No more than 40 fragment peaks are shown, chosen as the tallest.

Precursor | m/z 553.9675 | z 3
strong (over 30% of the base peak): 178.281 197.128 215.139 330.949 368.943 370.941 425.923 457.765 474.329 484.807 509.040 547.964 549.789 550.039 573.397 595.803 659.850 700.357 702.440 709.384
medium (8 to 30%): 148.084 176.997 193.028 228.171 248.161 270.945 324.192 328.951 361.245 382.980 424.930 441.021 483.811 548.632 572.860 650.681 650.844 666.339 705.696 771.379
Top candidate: EIVKPM(+15.99)DEEVIITK
Reliability: secure
PTMs: oxidation on M6; Calculated monoisotopic mass: 1658.8801 Da; Share of listed intensity explained: 36%; Bond coverage: 8 of 13; Protein match: Uncharacterized isochorismatase family protein YrdC (yrdC, O07081); Location: 72-85; Species: Bacillus subtilis; Neutral mass: 1658.881 Da
Fragment ions: 215.14 [a2], 248.16 [y2], 324.19 [b3-H2O], 361.25 [y3], 474.33 [y4], 547.96 [prec-H2O³⁺], 573.40 [y5], 595.80 [y10²⁺], 650.84 [y11-H2O²⁺], 659.85 [y11²⁺], 702.44 [y6], 709.38 [y12²⁺]

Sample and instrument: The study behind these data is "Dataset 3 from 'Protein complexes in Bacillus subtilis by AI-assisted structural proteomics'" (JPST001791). Sample species: Bacillus subtilis subsp. subtilis str. 168. Experimental condition: strain: 168; material: cells, soluble proteome; treatment: in-cell crosslinking with DSSO; extract: crosslinked peptides enriched by cation exchange and size exclusion chromatography. Enzyme used for proteolysis: trypsin. MS/MS acquired on Orbitrap Fusion Lumos.